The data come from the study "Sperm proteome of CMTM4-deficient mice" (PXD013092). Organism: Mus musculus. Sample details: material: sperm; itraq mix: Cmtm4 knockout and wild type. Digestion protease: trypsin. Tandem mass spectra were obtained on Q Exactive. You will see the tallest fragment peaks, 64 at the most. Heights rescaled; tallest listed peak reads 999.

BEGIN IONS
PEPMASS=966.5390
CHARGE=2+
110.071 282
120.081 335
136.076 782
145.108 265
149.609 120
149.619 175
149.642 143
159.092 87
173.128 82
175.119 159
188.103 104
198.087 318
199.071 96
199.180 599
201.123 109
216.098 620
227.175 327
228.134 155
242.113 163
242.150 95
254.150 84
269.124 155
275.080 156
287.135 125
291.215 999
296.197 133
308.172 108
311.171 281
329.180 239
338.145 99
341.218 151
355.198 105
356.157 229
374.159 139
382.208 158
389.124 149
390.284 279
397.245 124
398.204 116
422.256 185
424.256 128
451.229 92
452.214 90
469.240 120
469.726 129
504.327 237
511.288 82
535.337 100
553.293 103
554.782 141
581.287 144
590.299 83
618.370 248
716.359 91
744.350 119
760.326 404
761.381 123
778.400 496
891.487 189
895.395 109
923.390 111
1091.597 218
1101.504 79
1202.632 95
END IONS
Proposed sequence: IINTASIQSLIC(+57.02)NNVK(+144.10) - firm
Mods: carbamidomethylation on C12 and an iTRAQ 4-plex tag on K16; Chemical formula: C80[13C]3H146N23[15N]O26S; Precursor error: +0.1 ppm; Intensity explained: 42%; From protein: Prostaglandin G/H synthase 2 (Ptgs2, Q05769); Species: Mus musculus; Precursor neutral mass: 1931.063 Da; Order not fixed by the main ion series: T4-Q8, S9-L10
Marked peaks:
cleaved tag	145.108
a2+	199.180
b2+	227.175
int. NTA-H2O	269.124
int. NTA	287.135
y1+	291.215
int. INT-H2O	311.171
int. INT	329.180
b3+	341.218
int. C(+57.02)NN	389.124
y2+	390.284
b4-H2O+	424.256
y3+	504.327
y4+	618.370
y5-NH3+	761.381
y5+	778.400
y6+	891.487
y8+	1091.597
y9-NH3+	1202.632